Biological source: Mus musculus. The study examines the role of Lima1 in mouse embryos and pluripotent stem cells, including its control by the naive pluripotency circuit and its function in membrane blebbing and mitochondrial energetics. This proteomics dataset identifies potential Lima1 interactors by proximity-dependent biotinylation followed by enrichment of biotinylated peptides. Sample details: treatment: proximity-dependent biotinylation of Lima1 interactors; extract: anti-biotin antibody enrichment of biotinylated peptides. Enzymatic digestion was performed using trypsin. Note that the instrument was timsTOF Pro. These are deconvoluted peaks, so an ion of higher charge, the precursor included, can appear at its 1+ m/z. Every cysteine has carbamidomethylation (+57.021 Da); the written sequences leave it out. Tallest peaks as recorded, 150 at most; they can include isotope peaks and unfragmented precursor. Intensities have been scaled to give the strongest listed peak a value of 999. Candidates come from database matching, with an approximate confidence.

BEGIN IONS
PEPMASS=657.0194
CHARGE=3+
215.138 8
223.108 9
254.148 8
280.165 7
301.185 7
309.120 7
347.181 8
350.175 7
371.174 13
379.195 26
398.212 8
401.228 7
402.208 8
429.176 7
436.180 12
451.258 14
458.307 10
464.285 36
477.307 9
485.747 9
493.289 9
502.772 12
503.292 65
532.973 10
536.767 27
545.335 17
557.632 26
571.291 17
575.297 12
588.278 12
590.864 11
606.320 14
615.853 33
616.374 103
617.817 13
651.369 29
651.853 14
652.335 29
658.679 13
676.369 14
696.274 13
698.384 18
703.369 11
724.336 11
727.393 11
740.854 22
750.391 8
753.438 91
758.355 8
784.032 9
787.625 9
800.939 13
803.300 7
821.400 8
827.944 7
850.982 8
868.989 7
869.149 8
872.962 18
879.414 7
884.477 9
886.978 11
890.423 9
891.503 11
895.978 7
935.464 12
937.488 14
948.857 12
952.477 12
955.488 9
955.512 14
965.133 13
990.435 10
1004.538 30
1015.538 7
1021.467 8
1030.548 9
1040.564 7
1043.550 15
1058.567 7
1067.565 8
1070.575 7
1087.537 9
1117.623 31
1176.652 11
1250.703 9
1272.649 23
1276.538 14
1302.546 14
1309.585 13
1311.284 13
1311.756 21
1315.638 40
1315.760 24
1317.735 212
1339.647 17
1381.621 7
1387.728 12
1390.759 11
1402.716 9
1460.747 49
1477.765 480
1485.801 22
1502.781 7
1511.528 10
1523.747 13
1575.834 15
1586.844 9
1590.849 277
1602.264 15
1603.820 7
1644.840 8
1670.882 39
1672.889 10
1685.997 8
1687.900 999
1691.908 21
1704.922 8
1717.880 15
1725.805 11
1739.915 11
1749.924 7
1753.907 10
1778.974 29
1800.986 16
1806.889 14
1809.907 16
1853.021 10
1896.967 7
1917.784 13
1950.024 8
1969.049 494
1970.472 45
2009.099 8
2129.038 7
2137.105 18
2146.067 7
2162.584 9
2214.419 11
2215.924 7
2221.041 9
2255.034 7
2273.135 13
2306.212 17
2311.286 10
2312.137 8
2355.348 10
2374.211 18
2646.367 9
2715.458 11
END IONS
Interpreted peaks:
503.29	y5
616.37	y6
753.44	y7
1004.54	y9
502.77	y9²⁺
1117.62	y10
615.85	y11²⁺
1317.74	y12
1477.77	y13
1590.85	y14
1687.90	y15
1800.99	y16
379.20	b4
1460.75	y13-NH3
1670.88	y15-NH3
254.15	a3
1969.05	prec
371.17	internal PLC
571.29	internal PLCSL
Proposed peptide: (pyro)-QGIPLCSLINHHLSGLAR (99%)
Mods: cyclisation to pyroglutamate on the N-terminus | Molecular formula: C86H141N27O24S | Calculated mass: 1968.0363 Da | Intensity explained: 65% | Bonds covered: 11 of 17 | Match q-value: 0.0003 | Source protein: Phosducin-like protein 3 (Pdcl3, Q8BVF2) | Precursor neutral mass: 1968.036 Da | Residues whose order the peaks leave open: Q1-G2, N10-H11, S14-R18